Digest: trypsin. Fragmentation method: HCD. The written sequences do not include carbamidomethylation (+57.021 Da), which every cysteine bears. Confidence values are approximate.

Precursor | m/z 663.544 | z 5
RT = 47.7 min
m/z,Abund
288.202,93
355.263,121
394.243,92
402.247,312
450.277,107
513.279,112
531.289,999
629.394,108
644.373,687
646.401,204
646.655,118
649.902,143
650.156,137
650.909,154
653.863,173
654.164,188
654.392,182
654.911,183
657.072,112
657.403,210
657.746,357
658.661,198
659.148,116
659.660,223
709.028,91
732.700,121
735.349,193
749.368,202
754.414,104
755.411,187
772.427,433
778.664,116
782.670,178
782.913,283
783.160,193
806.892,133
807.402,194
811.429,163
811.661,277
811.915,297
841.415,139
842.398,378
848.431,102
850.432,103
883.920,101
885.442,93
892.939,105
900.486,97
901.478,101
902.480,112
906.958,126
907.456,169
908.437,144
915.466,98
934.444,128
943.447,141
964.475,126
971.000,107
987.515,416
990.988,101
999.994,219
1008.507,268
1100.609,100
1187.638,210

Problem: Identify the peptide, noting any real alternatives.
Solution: ADDANVVRDRDLEVDTTLKSLSQQIENIR
Confidence: 99%
Other candidates: none

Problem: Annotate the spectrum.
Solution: 288.202 is y2, 402.247 is y3, 513.279 is y4-H2O, 531.289 is y4, 644.373 is y5, 735.349 is b13^2, 754.414 is y6-H2O, 755.411 is y6-NH3, 772.427 is y6, 841.415 is b8, 842.398 is b15^2, 883.920 is b16-H2O^2, 892.939 is b16^2, 900.486 is y7, 934.444 is b17-H2O^2, 943.447 is b17^2, 987.515 is y8, 990.988 is b18-H2O^2, 999.994 is b18^2, 1100.609 is y9, 1187.638 is y10

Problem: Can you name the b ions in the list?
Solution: b8, b13, b15, b16, b17 and b18.

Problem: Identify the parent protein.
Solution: Collagen alpha-1(I) chain (COL1A1, P02452), residues 1218 to 1246.